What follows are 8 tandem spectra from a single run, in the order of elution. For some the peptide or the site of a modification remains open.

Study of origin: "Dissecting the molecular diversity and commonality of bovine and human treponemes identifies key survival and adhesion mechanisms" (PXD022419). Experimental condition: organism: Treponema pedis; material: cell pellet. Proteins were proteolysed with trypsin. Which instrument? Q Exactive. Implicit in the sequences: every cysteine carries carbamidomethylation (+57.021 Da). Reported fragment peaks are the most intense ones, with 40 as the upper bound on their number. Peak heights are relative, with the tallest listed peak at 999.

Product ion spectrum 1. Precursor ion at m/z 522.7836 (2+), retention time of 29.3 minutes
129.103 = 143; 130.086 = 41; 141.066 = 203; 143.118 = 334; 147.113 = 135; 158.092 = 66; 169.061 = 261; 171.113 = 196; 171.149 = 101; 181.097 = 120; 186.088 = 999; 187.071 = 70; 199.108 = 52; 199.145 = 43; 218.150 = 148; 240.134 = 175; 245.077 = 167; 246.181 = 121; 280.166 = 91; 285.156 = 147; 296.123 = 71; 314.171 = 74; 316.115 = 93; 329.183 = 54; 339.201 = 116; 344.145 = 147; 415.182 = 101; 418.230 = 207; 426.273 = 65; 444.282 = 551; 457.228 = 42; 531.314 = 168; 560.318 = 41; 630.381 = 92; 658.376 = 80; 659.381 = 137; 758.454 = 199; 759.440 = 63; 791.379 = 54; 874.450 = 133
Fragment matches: none
Best hit: no reliable match

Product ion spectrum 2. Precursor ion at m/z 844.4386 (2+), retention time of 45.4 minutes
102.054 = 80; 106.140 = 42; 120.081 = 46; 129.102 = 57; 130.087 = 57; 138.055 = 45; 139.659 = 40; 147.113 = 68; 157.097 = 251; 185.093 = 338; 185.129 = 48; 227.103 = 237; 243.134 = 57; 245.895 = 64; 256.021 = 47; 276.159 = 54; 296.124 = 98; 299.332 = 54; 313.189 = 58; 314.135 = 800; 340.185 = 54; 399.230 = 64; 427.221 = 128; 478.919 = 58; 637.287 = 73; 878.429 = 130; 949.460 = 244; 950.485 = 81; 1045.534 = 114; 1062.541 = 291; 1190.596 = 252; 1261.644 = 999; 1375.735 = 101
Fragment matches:
y(1) +K: 147.113
y(6): 637.287
y(8) +IQ: 878.429
y(9) +A: 949.460
y(10) +L: 1062.541
y(11) +Q: 1190.596
y(12) +A: 1261.644
b(2) +SP: 185.093
b(3) +E: 314.135
b(4) +I: 427.221
y(1)-H2O: 129.102
y(1)-NH3: 130.087
y(10)-NH3: 1045.534
b(3)-H2O: 296.124
a(2): 157.097
int. IA: 185.129
int. PE: 227.103
int. EI: 243.134
int. PEI: 340.185
immonium E: 102.054
Best hit: SPEIAQLAIQGPNAEK plus a sodium ion in place of a proton (+21.982 Da), site not determined
Certainty: fairly high, 90%

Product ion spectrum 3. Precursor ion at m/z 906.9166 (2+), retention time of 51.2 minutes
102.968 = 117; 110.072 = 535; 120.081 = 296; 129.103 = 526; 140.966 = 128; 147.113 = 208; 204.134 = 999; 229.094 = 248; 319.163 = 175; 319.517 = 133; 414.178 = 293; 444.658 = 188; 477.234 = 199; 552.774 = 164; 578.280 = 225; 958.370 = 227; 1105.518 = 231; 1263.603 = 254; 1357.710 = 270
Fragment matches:
y(1) +K: 147.113
y(2) +G: 204.134
y(3) +N[Deamidated]: 319.163
y(5) +GT: 477.234
y(6) +T: 578.280
y(10)²⁺: 552.774
b(2) +NN: 229.094
y(1)-H2O: 129.103
b(8)-NH3: 958.370
int. FHE: 414.178
immonium H: 110.072
immonium F: 120.081
Best hit: NNGEFFHEFITGTN[Deamidated]GK
Certainty: fairly high, 90%
PTMs: deamidation on N14; Error: +4.0 ppm

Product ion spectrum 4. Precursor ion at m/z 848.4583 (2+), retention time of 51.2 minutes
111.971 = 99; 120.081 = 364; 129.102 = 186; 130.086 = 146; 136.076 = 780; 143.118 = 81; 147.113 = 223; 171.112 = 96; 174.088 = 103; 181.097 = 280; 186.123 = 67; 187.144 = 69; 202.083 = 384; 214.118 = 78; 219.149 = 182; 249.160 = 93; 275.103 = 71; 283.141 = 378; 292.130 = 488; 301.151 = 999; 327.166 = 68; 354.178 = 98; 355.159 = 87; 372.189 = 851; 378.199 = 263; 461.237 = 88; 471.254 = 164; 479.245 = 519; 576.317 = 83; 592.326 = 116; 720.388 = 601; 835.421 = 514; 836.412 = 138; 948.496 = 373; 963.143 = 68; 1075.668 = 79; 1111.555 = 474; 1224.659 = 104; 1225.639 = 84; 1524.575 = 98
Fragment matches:
y(1) +K: 147.113
y(4) +GSS: 378.199
y(5) +T: 479.245
y(6) +I: 592.326
y(8) +GA: 720.388
y(9) +N[Deamidated]: 835.421
y(10) +L: 948.496
y(11) +Y: 1111.555
y(12) +I: 1224.659
b(2) +NS: 202.083
b(3) +V: 301.151
b(4) +A: 372.189
b(5) +V: 471.254
y(1)-H2O: 129.102
y(1)-NH3: 130.086
y(5)-H2O: 461.237
b(3)-H2O: 283.141
b(4)-H2O: 354.178
b(4)-NH3: 355.159
a(2): 174.088
int. VA-CO: 143.118
int. VA: 171.112
immonium Y: 136.076
Best hit: NSVAVIYLN[Deamidated]GAITGSSK isolated at M+1
Certainty: fairly high, 90%
PTMs: deamidation on N9

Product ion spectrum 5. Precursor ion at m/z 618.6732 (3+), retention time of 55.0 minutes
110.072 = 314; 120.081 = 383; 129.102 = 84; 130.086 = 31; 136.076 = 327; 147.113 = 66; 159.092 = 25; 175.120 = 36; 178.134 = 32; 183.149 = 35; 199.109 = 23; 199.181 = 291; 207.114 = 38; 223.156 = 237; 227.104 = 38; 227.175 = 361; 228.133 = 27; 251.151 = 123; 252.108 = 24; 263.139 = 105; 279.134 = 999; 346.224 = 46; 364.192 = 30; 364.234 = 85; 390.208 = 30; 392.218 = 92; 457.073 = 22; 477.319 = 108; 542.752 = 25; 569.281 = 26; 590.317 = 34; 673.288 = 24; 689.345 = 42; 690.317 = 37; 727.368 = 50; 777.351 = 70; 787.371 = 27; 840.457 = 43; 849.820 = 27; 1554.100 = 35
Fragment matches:
y(1) +K: 147.113
y(5): 590.317
y(6) +H: 727.368
y(6)²⁺: 364.192
y(7) +L: 840.457
b(2) +HI: 251.151
b(3) +I: 364.234
b(4) +L: 477.319
y(1)-H2O: 129.102
y(1)-NH3: 130.086
b(3)-H2O: 346.224
a(2): 223.156
int. PE-CO: 199.109
int. II-CO: 199.181
int. PE: 227.104
int. II: 227.175
int. NL: 228.133
int. HN: 252.108
immonium H: 110.072
immonium F: 120.081
immonium Y: 136.076
Best hit: HIILPEFYLHNLSEK isolated at M+1
Certainty: high, 99%
PTMs: none

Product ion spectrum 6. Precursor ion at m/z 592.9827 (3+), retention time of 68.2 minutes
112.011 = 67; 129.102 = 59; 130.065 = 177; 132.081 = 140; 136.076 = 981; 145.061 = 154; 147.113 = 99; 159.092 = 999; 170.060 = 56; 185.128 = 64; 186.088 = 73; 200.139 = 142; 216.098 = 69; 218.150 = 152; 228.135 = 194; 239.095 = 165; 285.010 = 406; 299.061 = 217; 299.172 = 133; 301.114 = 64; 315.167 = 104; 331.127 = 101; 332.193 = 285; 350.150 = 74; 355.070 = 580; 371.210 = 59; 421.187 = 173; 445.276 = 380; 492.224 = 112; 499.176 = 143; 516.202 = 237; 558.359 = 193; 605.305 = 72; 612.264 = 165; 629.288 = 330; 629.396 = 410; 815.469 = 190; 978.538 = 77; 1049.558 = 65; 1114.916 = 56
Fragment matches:
y(1) +K: 147.113
y(2) +A: 218.150
y(3) +N: 332.193
y(4) +L: 445.276
y(5) +I: 558.359
y(6) +A: 629.396
y(7) +W: 815.469
y(8) +Y: 978.538
b(2) +SG: 145.061
b(3) +A: 216.098
b(4) +D: 331.127
b(6) +AN: 516.202
b(7) +I: 629.288
y(1)-H2O: 129.102
y(2)-H2O: 200.139
y(3)-NH3: 315.167
b(6)-NH3: 499.176
b(7)-NH3: 612.264
int. AI: 185.128
int. AN: 186.088
int. NI: 228.135
int. ANI: 299.172
int. DAN: 301.114
int. YW: 350.150
int. WAI: 371.210
int. AYW: 421.187
int. AYWA: 492.224
immonium Y: 136.076
immonium W: 159.092
Best hit: SGADANIVAYWAILNAK
Certainty: high, 99%
PTMs: none; Error: +3.2 ppm

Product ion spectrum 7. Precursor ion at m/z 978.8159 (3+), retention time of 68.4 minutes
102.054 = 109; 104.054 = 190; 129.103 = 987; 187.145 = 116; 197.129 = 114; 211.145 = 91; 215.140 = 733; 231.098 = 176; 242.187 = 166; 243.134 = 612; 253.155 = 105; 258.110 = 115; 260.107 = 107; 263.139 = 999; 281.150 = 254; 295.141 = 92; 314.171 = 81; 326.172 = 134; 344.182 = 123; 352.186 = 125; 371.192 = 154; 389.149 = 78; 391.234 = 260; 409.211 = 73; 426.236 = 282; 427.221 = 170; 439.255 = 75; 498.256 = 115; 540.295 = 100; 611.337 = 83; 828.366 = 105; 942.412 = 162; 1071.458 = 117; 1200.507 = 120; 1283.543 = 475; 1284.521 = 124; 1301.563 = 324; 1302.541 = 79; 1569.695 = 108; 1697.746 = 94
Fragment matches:
y(2) +PF: 263.139
y(3) +K: 391.234
b(2) +LE: 243.134
b(3) +A: 314.171
b(4) +G: 371.192
a(2): 215.140
int. EAG: 258.110
int. AGM: 260.107
int. ETL-H2O: 326.172
int. ETL: 344.182
int. EAGM: 389.149
immonium E: 102.054
immonium M: 104.054
Best hit: LEAGMPLYGHEMNEETLATELTLKPF
Certainty: low, 60%

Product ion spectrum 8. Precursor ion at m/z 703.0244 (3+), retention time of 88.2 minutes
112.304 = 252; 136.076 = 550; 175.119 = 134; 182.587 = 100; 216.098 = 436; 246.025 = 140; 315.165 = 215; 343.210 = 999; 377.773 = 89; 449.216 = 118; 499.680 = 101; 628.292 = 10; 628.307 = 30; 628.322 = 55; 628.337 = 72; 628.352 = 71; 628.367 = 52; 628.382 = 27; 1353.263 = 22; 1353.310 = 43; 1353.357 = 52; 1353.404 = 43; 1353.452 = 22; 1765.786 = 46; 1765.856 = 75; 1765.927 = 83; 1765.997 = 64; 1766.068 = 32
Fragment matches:
y(1) +R: 175.119
y(3) +PA: 343.210
y(6) +GID: 628.337
b(2) +TN: 216.098
b(3) +V: 315.165
immonium Y: 136.076
Best hit: TNVIEVALDYLSCGIDPAR isolated at M+1
Certainty: medium, 75%